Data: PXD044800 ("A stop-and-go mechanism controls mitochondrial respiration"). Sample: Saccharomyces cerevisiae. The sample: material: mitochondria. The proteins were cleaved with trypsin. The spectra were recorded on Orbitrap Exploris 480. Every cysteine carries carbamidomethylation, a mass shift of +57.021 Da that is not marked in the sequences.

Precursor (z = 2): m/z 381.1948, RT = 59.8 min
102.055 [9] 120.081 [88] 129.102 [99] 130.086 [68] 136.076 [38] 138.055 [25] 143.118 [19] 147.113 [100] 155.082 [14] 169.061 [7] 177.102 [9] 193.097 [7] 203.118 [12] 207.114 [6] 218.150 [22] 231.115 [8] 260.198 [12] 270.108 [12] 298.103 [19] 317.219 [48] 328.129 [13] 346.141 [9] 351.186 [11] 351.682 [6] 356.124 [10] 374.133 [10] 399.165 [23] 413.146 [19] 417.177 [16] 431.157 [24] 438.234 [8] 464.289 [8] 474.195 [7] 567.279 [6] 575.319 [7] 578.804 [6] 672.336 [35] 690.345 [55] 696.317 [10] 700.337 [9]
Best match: AN(-17.03)EFGIK (more likely than not, 75%); something unlisted (less likely, 25%)
Observed mass: 760.375 Da
Assignments: immonium E = 102.055; immonium F = 120.081; y_1-H2O+ = 129.102; y_1-NH3+ = 130.086; y_1+ = 147.113; b_2+ = 169.061; y_2+ = 260.198; a_3+ = 270.108; b_3+ = 298.103; y_3+ = 317.219; internal N(-17.03)EF-H2O = 356.124; internal N(-17.03)EF = 374.133; internal N(-17.03)EFG = 431.157; y_4+ = 464.289; y_5-H2O+ = 575.319; y_6-H2O+ = 672.336; y_6+ = 690.345